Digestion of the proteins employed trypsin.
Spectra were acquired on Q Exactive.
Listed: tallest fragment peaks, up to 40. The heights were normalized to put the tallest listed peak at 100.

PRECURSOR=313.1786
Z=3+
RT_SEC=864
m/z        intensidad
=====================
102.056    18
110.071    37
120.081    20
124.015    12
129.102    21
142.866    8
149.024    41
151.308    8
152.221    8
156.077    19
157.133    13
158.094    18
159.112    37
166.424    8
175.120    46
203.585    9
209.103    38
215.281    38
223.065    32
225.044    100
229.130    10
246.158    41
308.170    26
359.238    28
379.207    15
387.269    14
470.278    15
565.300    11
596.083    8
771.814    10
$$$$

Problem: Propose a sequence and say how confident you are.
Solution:
* AHVAAELAR (very high, 99%)

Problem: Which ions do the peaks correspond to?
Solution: y1+ 175.120, y2+ 246.158, y3+ 359.238, b2+ 209.103, b3+ 308.170, b4+ 379.207, y1-NH3+ 158.094, y2-NH3+ 229.130, y4-H2O+ 470.278, imm(E) 102.056, imm(H) 110.071

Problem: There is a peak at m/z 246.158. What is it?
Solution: The ion at m/z 246.158 is y2+, corresponding to the last 2 residues (AR), charge 1+.

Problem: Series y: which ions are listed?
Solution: y1, y2 and y3.

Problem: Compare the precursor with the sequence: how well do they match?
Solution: The deviation from the calculated m/z of 313.1786 is -0.2 ppm.